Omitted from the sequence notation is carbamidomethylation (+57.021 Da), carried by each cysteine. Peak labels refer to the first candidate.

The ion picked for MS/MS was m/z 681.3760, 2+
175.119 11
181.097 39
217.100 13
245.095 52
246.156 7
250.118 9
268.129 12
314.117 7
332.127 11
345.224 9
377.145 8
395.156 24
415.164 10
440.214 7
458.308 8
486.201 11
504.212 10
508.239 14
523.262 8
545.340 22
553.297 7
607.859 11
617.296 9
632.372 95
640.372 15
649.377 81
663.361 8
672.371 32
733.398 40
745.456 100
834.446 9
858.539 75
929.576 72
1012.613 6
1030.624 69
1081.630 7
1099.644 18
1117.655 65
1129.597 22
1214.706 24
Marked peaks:
175.12 y1 +R
246.16 y2 +A
345.22 y3 +V
458.31 y4 +I
545.34 y5 +S
632.37 y6 +S
745.46 y7 +L
858.54 y8 +L
929.58 y9 +A
1030.62 y10 +T
1117.66 y11 +S
1214.71 y12 +P
607.86 y12++
245.10 b2 +M[+15.9949]P
332.13 b3 +S
504.21 b5 +TA
617.30 b6 +L
1012.61 y10-H2O
1099.64 y11-H2O
181.10 b2-CH4SO
268.13 b3-CH4SO
314.12 b3-H2O
415.16 b4-H2O
440.21 b5-CH4SO
486.20 b5-H2O
553.30 b6-CH4SO
217.10 a2
649.38 parent-CH4SO++
672.37 parent-H2O++
Ranked matches:
1. M[+15.9949]PSTALLSSIVAR [confident]
Modified residues: oxidation on M1
Mass error: -0.7 ppm
Matched intensity: 84%
Backbone bonds with an ion: 12 of 12
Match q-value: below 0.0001
Precursor neutral mass: 1360.737 Da
Residues whose order the peaks leave open: none

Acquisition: Sample: Prevotella intermedia ATCC 25611 = DSM 20706. Cleaved with trypsin. Data were collected on Orbitrap Fusion Lumos.